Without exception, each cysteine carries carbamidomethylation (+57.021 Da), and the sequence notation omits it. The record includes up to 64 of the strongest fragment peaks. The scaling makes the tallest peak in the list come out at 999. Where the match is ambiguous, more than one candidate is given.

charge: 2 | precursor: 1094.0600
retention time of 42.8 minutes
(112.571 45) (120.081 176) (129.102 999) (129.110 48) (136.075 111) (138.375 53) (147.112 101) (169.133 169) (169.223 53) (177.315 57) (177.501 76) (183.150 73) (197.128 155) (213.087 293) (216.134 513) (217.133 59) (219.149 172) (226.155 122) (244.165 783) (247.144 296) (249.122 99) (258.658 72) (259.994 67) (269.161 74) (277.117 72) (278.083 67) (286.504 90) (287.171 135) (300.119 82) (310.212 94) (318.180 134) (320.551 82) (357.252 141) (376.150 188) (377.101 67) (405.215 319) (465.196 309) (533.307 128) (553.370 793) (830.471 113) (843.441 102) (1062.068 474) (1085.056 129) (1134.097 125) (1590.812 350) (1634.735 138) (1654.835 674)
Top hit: FVASKPLEEEEM[Oxidation]EVPVLPK - probable
Precursor mass error: -5.8 ppm | Intensity explained: 71% | Bonds covered: 8 of 18 | Protein: Nuclear pore complex protein Nup153 (NUP153, P49790) | Species: Homo sapiens | Precursor neutral mass: 2186.105 Da | Order not fixed by the main ion series: F1-V2, P6-V14, P15-V16
Peak labels:
| m/z | ion |
|---|---|
| 120.081 | immonium F |
| 129.102 | y1-H2O+ |
| 147.112 | y1+ |
| 169.133 | int. VP-CO |
| 197.128 | int. VP |
| 216.134 | int. SK |
| 219.149 | a2+ |
| 226.155 | y2-H2O+ |
| 244.165 | y2+ |
| 247.144 | b2+ |
| 269.161 | int. ASK-H2O |
| 287.171 | int. ASK |
| 310.212 | int. PVL |
| 318.180 | b3+ |
| 357.252 | y3+ |
| 405.215 | b4+ |
| 533.307 | b5+ |
| 553.370 | y5+ |
| 1062.068 | p-CH4SO++ |
| 1085.056 | p-H2O++ |
| 1634.735 | b14+ |
| 1654.835 | y14+ |

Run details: Sample organism: Homo sapiens. Protease for the digest: trypsin. Precursor fragmentation: HCD.